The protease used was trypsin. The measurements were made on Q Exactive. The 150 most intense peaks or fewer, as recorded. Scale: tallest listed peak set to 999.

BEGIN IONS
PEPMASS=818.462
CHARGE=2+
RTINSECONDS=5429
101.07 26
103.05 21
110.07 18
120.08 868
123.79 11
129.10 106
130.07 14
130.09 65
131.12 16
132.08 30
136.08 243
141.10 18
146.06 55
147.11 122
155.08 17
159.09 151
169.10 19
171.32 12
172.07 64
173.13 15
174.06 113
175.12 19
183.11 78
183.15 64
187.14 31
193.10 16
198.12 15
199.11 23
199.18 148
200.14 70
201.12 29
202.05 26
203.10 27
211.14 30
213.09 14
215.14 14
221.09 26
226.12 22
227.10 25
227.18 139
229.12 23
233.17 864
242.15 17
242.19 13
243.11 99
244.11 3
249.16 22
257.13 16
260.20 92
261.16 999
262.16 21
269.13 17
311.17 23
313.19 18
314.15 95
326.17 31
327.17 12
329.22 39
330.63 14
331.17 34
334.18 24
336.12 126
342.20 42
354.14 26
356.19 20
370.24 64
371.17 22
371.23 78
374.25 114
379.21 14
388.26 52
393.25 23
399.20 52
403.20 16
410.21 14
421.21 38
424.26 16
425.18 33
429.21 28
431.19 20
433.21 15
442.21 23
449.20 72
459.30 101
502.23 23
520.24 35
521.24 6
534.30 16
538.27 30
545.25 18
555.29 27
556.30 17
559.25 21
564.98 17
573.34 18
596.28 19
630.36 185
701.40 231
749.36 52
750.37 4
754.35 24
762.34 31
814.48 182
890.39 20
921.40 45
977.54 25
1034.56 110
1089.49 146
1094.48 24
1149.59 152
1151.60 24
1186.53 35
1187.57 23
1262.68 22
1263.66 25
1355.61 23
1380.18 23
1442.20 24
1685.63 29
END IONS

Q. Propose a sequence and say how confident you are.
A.
- FLLLDGYLAGNAQIK (prob. 99%)

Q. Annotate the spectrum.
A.
mz,ion
261.16,b2
120.08,imm(F)
233.17,a2
136.08,imm(Y)
701.40,y7
630.36,y6
814.48,y8
1149.59,y11
199.18,int. LL-CO
227.18,int. LL
336.12,int. DGY
147.11,y1
374.25,b3
1034.56,y10
129.10,y1-H2O
459.30,y4
243.11,int. AGN
314.15,int. NAQ
260.20,y2
371.23,y3-NH3
449.20,int. LDGY
130.09,y1-NH3
370.24,y3-H2O
172.07,int. GN
388.26,y3
342.20,int. LLD
201.12,int. LD-CO
221.09,int. GY
101.07,imm(Q)
977.54,y9
334.18,int. GYL
229.12,int. LD
1262.68,y12
262.16,b2 M+1
356.19,int. LAGN
573.34,y5
313.19,int. AQI
242.15,int. QI
556.30,y5-NH3
193.10,int. GY-CO
242.19,y2-H2O
244.11,int. AGN M+1

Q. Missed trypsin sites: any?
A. Zero missed sites.